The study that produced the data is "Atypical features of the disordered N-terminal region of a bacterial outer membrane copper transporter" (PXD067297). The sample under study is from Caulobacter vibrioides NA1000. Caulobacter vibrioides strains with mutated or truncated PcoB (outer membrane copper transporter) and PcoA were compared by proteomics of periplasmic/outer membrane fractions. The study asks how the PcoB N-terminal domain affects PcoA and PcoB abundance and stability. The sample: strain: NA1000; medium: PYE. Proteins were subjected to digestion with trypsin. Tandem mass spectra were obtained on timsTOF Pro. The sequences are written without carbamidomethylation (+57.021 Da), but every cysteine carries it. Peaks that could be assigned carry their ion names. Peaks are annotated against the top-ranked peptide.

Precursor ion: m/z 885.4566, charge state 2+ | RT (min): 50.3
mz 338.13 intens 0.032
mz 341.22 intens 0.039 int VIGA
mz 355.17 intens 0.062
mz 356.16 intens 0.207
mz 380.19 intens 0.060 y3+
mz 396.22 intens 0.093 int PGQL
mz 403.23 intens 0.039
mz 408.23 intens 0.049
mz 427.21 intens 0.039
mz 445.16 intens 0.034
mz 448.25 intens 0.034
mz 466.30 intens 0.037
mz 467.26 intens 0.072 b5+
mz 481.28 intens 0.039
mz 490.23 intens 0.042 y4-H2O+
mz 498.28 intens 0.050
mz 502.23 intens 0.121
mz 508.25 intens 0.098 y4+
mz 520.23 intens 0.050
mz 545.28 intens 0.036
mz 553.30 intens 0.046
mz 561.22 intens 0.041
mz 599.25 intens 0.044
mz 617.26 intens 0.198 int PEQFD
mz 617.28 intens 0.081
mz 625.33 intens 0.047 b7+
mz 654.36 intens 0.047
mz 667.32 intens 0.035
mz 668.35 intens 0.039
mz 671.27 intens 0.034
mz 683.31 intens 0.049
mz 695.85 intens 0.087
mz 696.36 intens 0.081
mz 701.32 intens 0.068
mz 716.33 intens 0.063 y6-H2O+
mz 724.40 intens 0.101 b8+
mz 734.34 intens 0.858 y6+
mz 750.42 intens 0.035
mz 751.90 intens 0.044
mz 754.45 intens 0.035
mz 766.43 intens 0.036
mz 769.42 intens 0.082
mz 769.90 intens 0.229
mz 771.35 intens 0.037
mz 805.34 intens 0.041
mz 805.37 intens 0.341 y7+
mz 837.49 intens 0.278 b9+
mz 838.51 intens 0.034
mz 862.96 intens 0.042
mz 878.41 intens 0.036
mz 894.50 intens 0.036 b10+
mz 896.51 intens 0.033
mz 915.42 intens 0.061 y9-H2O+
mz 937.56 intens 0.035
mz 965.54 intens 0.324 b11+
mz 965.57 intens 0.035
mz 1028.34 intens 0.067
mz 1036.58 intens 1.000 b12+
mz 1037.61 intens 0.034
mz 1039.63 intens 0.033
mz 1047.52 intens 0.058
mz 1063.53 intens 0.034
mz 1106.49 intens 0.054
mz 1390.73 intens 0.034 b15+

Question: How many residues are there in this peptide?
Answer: Length: 18 residues.

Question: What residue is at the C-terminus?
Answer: That is valine (V).

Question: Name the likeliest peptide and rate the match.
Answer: APGQLTGVIGAAPEQFDV [99%]

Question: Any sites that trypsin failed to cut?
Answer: The peptide contains none.

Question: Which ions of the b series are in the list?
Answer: b5, b7, b8, b9, b10, b11, b12 and b15.

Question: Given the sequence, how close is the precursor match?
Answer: -0.5 ppm, based on a calculated m/z of 885.4571.